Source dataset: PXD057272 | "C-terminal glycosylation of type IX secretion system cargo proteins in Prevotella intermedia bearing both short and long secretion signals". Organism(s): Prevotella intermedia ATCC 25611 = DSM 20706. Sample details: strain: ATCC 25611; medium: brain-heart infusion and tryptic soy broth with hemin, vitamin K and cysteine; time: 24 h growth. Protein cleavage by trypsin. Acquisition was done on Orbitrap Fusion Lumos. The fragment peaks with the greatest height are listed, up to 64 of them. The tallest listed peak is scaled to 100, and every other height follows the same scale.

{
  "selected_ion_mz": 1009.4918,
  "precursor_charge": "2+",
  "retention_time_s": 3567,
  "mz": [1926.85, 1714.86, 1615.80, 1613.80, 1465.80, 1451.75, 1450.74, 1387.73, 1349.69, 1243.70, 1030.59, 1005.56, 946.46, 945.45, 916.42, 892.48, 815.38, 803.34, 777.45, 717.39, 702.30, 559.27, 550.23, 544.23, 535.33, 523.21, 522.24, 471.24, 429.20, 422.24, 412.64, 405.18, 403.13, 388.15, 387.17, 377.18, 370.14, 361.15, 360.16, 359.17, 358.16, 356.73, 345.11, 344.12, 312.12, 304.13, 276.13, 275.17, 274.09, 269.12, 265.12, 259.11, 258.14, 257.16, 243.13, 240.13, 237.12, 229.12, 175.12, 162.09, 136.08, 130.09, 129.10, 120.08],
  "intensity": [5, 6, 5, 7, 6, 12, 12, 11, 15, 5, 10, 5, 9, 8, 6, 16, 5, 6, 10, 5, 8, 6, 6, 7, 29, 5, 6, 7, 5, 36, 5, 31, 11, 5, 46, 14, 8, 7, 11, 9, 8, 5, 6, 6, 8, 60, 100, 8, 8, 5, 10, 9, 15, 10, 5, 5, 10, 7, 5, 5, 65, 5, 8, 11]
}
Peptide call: [Delta:H(2)C(2)]-NYTYTGTDAIDEIIFQK, about even / [Delta:H(2)C(2)]-NYTYTGTDAIDEILFQK, about even
The I/L forms fit the peaks equally well.
Identified fragments (best match): 275.17 [y2] | 422.24 [y3] | 535.33 [y4] | 777.45 [y6] | 892.48 [y7] | 1005.56 [y8] | 1349.69 [y12] | 1450.74 [y13] | 1613.80 [y14] | 1714.86 [y15] | 304.13 [b2] | 405.18 [b3] | 129.10 [y1-H2O] | 130.09 [y1-NH3] | 257.16 [y2-H2O] | 258.14 [y2-NH3] | 387.17 [b3-H2O] | 388.15 [b3-NH3] | 550.23 [b4-H2O] | 276.13 [a2] | 377.18 [a3] | 229.12 [internal ID] | 237.12 [internal YT-CO] | 243.13 [internal EI] | 265.12 [internal YT] | 358.16 [internal IDE] | 429.20 [internal AIDE] | 471.24 [internal IDEI] | 120.08 [imm F] | 136.08 [imm Y] | 1451.75 [y13 M+1]